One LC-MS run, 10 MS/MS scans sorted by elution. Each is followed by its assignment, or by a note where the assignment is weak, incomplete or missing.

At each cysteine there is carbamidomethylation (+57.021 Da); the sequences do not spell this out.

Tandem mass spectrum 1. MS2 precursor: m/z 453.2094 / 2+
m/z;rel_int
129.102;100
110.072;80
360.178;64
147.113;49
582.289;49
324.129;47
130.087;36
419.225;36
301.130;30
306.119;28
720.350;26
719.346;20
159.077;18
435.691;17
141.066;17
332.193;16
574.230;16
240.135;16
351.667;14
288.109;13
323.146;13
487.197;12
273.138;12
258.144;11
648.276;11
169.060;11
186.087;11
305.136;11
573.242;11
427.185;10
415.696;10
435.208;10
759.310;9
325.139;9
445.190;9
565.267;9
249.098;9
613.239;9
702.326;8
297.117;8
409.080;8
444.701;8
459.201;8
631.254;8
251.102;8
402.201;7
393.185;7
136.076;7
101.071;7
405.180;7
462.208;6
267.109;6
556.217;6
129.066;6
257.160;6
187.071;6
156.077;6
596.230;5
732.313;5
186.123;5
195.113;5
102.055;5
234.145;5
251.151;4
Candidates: {"GQ[Deamidated]HYSGQK": "98%"}
Formula: C38H56N12O14
Calculated mass: 904.4039 Da
Bonds covered: 6 of 7
Species: Homo sapiens
Fragment annotation: imm(Q) at 101.07, imm(H) at 110.07, y1-H2O at 129.10, y1-NH3 at 130.09, imm(Y) at 136.08, y1 at 147.11, a2 at 159.08, b2-H2O at 169.06, int(GQ) at 186.09, b2 at 187.07, int(YS) at 251.10, y2-H2O at 257.16, y2-NH3 at 258.14, int(Q[Deamidated]H) at 267.11, int(HY) at 301.13, b3-H2O at 306.12, b3 at 324.13, y3 at 332.19, y6-NH3(2+) at 351.67, y6(2+) at 360.18, y4-NH3 at 402.20, y7-H2O(2+) at 415.70, y4 at 419.23, prec-NH3(2+) at 444.70, a4 at 459.20, b4 at 487.20, b5-H2O at 556.22, y5-NH3 at 565.27, b5 at 574.23, y5 at 582.29, b6-H2O at 613.24, b6 at 631.25, y6-NH3 at 702.33, y6 at 719.35, b7 at 759.31

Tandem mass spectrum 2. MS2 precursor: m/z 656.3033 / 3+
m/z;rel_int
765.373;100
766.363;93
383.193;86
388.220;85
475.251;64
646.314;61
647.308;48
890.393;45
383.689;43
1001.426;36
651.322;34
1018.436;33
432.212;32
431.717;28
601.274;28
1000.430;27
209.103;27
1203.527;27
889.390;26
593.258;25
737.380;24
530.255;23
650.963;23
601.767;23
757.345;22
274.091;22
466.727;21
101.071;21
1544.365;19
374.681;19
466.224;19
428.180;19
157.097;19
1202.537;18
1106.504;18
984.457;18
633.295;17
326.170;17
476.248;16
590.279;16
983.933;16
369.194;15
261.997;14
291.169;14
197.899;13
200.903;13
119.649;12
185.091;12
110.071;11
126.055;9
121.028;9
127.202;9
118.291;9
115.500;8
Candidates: {"AHRGTQNPSQDQGN[Deamidated]SPSGK": "80%", "AHRGTQNPSQDQ[Deamidated]GNSPSGK": "10%", "AHRGTQNPSQ[Deamidated]DQGNSPSGK": "5%"}
The site of the modification is ambiguous.
Species: Homo sapiens
Fragment annotation for the first candidate: imm(Q) at 101.07, imm(H) at 110.07, int(PS-CO) at 157.10, int(PS) at 185.09, b2 at 209.10, y3 at 291.17, b6(2+) at 326.17, b7-NH3(2+) at 374.68, b7(2+) at 383.19, y4 at 388.22, int(PSQD) at 428.18, b8(2+) at 431.72, b9-H2O(2+) at 466.22, b9-NH3(2+) at 466.73, y5 at 475.25, b10-H2O(2+) at 530.26, y6 at 590.28, y12-NH3(2+) at 593.26, y12(2+) at 601.77, y7 at 647.31, b6 at 651.32, a7 at 737.38, y8-H2O at 757.35, b7 at 765.37, y9 at 890.39, y10-H2O at 1000.43, y10-NH3 at 1001.43, y10 at 1018.44, y12 at 1202.54

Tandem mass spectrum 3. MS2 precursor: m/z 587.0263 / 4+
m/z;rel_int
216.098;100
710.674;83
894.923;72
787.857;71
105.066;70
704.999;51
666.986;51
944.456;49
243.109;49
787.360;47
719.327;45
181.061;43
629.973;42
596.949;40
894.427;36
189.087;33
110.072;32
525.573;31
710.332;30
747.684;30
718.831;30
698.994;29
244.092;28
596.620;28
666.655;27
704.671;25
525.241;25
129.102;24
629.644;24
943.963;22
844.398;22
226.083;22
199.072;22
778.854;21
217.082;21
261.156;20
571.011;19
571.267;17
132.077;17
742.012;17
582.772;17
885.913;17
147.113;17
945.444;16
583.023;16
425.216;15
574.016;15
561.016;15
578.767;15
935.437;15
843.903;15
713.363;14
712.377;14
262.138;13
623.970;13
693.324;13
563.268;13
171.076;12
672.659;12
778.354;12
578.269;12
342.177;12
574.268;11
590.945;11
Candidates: {"SQNQVTIHSQDQ[Deamidated]EHGHKENK": "40%", "SQNQVTIHSQ[Deamidated]DQEHGHKENK": "35%", "SQN[Deamidated]QVTIHSQDQEHGHKENK": "10%", "SQNQ[Deamidated]VTIHSQDQEHGHKENK": "5%"}
The site of the modification is ambiguous.
Species: Homo sapiens
Fragment annotation for the first candidate: imm(H) at 110.07, y1-H2O at 129.10, y1 at 147.11, b2-NH3 at 199.07, b2 at 216.10, int(QN) at 243.11, int(QD) at 244.09, y2 at 261.16, int(NQV) at 342.18, y7(2+) at 425.22, y13(3+) at 525.57, y14(3+) at 563.27, prec-NH3(4+) at 582.77, prec-NH3(4+) isotope at 583.02, y15(3+) at 596.95, y16(3+) at 629.97, y17(3+) at 672.66, y18(3+) at 710.67, y6 at 712.38, y12(2+) at 719.33, y13-H2O(2+) at 778.85, y13(2+) at 787.86, y14(2+) at 844.40, y15-H2O(2+) at 885.91, y15(2+) at 894.92, y16(2+) at 944.46

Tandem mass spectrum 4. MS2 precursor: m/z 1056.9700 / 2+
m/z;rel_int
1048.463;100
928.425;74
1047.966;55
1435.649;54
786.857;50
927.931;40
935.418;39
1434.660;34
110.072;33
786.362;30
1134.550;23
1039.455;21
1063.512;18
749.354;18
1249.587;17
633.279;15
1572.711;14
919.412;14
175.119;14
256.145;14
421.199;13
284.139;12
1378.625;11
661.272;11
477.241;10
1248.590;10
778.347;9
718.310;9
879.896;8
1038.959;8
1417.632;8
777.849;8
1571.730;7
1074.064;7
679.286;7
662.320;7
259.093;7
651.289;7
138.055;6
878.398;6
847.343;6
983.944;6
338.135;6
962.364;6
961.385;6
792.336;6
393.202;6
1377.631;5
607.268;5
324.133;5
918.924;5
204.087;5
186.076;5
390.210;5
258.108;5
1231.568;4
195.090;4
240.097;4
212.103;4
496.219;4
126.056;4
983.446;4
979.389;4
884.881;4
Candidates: {"QEPWHGEN[Deamidated]AKGESGQSTNR": "70%", "Q[Deamidated]EPWHGENAKGESGQSTNR": "5%"}
The site of the modification is ambiguous.
Fragment annotation for the first candidate: imm(H) at 110.07, y1 at 175.12, int(HG) at 195.09, b2-H2O at 240.10, int(PW-CO) at 256.15, b2 at 258.11, int(PW) at 284.14, int(HGE) at 324.13, b3-NH3 at 338.14, y3 at 390.21, int(PWH) at 421.20, y4 at 477.24, b5-NH3 at 661.27, y6 at 662.32, y7 at 749.35, y15-H2O(2+) at 777.85, y15-NH3(2+) at 778.35, y15(2+) at 786.86, b7-NH3 at 847.34, y8 at 878.40, y16(2+) at 879.90, y17-H2O(2+) at 919.41, y17(2+) at 928.43, y9 at 935.42, b8-H2O at 961.39, b8-NH3 at 962.36, b8 at 979.39, y18-H2O(2+) at 983.94, prec-H2O(2+) at 1047.97, prec-NH3(2+) at 1048.46, y10 at 1063.51, y11 at 1134.55, y12-H2O at 1231.57, y12 at 1249.59, y13 at 1378.63, y14-H2O at 1417.63, y14 at 1435.65, y15 at 1572.71

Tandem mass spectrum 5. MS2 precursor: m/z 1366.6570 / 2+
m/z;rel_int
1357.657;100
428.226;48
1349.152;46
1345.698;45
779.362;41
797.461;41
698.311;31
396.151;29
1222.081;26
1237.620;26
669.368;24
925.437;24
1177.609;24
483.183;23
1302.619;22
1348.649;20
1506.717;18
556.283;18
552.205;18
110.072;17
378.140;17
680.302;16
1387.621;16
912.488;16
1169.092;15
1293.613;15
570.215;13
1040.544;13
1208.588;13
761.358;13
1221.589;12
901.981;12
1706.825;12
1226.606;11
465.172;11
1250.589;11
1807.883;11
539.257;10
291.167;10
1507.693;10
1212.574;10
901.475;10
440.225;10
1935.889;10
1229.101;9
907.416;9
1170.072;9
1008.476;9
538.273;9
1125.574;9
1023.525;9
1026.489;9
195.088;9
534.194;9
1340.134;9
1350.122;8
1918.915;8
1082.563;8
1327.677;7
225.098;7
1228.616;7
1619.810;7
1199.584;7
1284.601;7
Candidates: no reliable match

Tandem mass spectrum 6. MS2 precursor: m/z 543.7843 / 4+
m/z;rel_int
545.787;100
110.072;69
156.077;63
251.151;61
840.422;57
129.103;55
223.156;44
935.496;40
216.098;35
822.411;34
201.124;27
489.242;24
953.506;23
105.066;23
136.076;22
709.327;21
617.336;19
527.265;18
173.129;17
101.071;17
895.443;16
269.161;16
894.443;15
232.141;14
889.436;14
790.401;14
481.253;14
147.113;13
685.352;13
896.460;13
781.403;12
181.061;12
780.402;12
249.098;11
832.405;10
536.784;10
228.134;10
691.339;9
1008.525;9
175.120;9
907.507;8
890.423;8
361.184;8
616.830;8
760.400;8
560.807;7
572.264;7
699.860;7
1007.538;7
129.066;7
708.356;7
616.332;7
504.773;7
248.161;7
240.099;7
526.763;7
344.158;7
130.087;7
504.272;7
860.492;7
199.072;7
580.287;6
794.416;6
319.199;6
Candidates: {"SKQHLGGSQQ[Deamidated]LLNYKQEGR": "50%", "SKQHLGGSQ[Deamidated]QLLNYKQEGR": "40%"}
The site of the modification is ambiguous.
Species: Homo sapiens
Fragment annotation for the first candidate: imm(Q) at 101.07, imm(H) at 110.07, imm(Y) at 136.08, y1 at 175.12, int(LGG) at 228.13, y2 at 232.14, y3-NH3 at 344.16, y3 at 361.18, b4 at 481.25, y4 at 489.24, y8(2+) at 504.27, y8(2+) isotope at 504.77, b10(2+) at 526.76, y9(2+) at 560.81, y10-H2O(2+) at 616.33, y10-H2O(2+) isotope at 616.83, y5 at 617.34, y6 at 780.40, y7 at 894.44, y7 isotope at 895.44, y8 at 1007.54

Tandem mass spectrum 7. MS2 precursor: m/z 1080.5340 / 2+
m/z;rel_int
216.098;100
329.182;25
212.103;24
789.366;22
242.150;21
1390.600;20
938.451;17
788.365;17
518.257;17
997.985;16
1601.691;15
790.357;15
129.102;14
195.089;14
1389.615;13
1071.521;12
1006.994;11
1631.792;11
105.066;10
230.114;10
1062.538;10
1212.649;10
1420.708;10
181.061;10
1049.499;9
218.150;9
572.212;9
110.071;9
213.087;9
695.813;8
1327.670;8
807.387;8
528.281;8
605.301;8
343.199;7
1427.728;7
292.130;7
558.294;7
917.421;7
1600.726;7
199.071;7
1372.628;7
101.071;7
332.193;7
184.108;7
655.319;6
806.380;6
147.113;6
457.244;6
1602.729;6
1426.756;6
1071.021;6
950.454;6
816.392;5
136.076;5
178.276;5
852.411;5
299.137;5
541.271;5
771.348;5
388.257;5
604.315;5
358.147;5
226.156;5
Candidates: {"SQIQAPNPKQEPWHGENAK with an M+1 precursor": "99%"}
Formula: C94H143N29O30
Calculated mass: 2158.0556 Da
Bonds covered: 11 of 18
Species: Homo sapiens
Fragment annotation: imm(Q) at 101.07, imm(H) at 110.07, y1-H2O at 129.10, y1 at 147.11, int(PN-CO) at 184.11, int(HG) at 195.09, b2-NH3 at 199.07, int(PN) at 212.10, b2 at 216.10, y2 at 218.15, int(PK) at 226.16, int(QI) at 242.15, b3 at 329.18, y3 at 332.19, b4 at 457.24, y5 at 518.26, b5 at 528.28, y6 at 655.32, y14-H2O(2+) at 807.39, y14(2+) at 816.39, y8 at 938.45, b18-H2O(2+) at 997.99, b18(2+) at 1006.99, prec-H2O(2+) at 1071.02, prec-NH3(2+) at 1071.52, y12 at 1420.71, y14 at 1631.79

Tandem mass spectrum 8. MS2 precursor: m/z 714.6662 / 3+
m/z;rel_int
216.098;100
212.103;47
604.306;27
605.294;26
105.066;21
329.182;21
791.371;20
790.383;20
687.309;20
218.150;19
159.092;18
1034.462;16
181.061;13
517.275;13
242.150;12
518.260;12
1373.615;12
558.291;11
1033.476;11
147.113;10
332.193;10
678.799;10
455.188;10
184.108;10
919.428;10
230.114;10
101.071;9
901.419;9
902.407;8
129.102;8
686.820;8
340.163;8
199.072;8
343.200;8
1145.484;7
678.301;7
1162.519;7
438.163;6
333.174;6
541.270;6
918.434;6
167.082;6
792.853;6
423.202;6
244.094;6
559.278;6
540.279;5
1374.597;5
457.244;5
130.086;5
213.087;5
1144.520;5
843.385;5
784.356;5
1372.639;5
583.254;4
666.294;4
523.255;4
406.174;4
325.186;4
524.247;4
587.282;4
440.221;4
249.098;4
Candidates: {"SQIQTPNPNQDQWSGQ[Deamidated]NAK": "40%", "SQIQTPNPNQDQWSGQN[Deamidated]AK": "30%", "SQIQTPNPNQDQ[Deamidated]WSGQNAK": "15%"}
The site of the modification is ambiguous.
Species: Homo sapiens
Fragment annotation for the first candidate: imm(Q) at 101.07, y1-H2O at 129.10, y1-NH3 at 130.09, y1 at 147.11, imm(W) at 159.09, int(PN-CO) at 184.11, b2-NH3 at 199.07, int(PN) at 212.10, b2 at 216.10, y2 at 218.15, int(QT) at 230.11, int(QI) at 242.15, int(QD) at 244.09, int(IQT-H2O) at 325.19, b3 at 329.18, y3 at 332.19, int(PNQ) at 340.16, int(IQT) at 343.20, int(PNPN) at 423.20, b4-NH3 at 440.22, int(PNQD) at 455.19, b4 at 457.24, y5 at 518.26, b5-H2O at 540.28, b5-NH3 at 541.27, b5 at 558.29, int(PNQDQ) at 583.25, y6-H2O at 587.28, y6 at 605.29, y12-H2O(2+) at 678.30, y12-NH3(2+) at 678.80, y12(2+) at 687.31, y14-NH3(2+) at 784.36, y7 at 791.37, y14(2+) at 792.85, y15(2+) at 843.39, y8-H2O at 901.42, y8-NH3 at 902.41, y8 at 919.43, y9 at 1034.46, y10-H2O at 1144.52, y10-NH3 at 1145.48, y10 at 1162.52, y12 at 1373.62

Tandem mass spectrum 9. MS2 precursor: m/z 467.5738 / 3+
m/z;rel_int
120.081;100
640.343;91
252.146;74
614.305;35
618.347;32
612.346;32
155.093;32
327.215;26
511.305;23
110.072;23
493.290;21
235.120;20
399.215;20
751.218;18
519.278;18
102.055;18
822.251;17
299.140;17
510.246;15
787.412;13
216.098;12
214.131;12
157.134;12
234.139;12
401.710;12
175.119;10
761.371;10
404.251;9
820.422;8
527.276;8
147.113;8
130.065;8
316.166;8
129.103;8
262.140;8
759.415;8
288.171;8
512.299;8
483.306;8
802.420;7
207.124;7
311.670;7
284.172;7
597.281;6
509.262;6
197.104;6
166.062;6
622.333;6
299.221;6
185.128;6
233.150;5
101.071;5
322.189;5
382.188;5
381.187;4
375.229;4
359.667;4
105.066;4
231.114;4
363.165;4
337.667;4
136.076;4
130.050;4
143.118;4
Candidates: {"DELQKFLQDHK": "25%"}
Fragment annotation: imm(Q) at 101.07, imm(E) at 102.06, imm(H) at 110.07, imm(F) at 120.08, y1-H2O at 129.10, y1 at 147.11, y2 at 284.17, y5-H2O(2+) at 311.67, y3-H2O at 381.19, y5-H2O at 622.33, y5 at 640.34, y6 at 787.41

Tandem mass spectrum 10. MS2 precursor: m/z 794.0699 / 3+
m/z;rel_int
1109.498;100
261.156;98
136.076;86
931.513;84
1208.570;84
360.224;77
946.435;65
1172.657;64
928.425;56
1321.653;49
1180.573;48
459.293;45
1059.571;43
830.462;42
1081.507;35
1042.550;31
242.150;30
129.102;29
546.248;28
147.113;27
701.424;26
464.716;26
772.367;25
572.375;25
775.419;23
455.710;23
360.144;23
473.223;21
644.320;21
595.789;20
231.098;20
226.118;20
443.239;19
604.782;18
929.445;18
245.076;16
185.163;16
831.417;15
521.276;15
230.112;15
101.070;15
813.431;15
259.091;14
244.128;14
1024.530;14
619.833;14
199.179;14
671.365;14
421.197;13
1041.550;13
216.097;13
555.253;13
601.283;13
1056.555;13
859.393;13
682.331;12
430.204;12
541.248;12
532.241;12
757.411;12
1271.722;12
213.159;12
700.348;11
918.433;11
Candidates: {"GRTQGGSQSSYVLQTEELVVNK": "90%"}
Formula: C100H166N30O37
Calculated mass: 2379.2030 Da
Bonds covered: 16 of 21
Fragment annotation: imm(Q) at 101.07, y1-H2O at 129.10, imm(Y) at 136.08, y1 at 147.11, int(VL-CO) at 185.16, int(VL) at 213.16, int(SQ) at 216.10, int(TQ) at 230.11, int(TE) at 231.10, int(LQ) at 242.15, y2-NH3 at 244.13, int(EE) at 259.09, y2 at 261.16, y3 at 360.22, b9-H2O(2+) at 421.20, b9(2+) at 430.20, b4 at 443.24, y4 at 459.29, b10-H2O(2+) at 464.72, int(TEEL) at 473.22, y9-H2O(2+) at 521.28, b11-H2O(2+) at 546.25, b11(2+) at 555.25, y5 at 572.38, b12-H2O(2+) at 595.79, b12(2+) at 604.78, b7 at 644.32, y6 at 701.42, b8 at 772.37, y7-NH3 at 813.43, y7 at 830.46, b9 at 859.39, a10 at 918.43, b10-H2O at 928.43, y8 at 931.51, b10 at 946.44, y19-H2O(2+) at 1024.53, y9-H2O at 1041.55, y9-NH3 at 1042.55, y9 at 1059.57, a11 at 1081.51, b11 at 1109.50, y10 at 1172.66, a12 at 1180.57, b12 at 1208.57, y11 at 1271.72, b13 at 1321.65

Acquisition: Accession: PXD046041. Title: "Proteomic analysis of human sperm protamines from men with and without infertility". The sample analysed here came from Homo sapiens. Hypotonic sperm lysis, reduction/alkylation, HCl acid extraction and TCA precipitation of protamines; SDS-PAGE protamine 1/2 bands digested with trypsin, chymotrypsin or elastase; nanoLC C18 30 min gradient, Orbitrap Fusion Lumos data-dependent MS/MS. Sample details: material: sperm; extract: acid-extracted protamines, gel bands of protamine 1 and 2. Peptides were produced with trypsin as the protease. What were the spectra measured on? Orbitrap Fusion Lumos.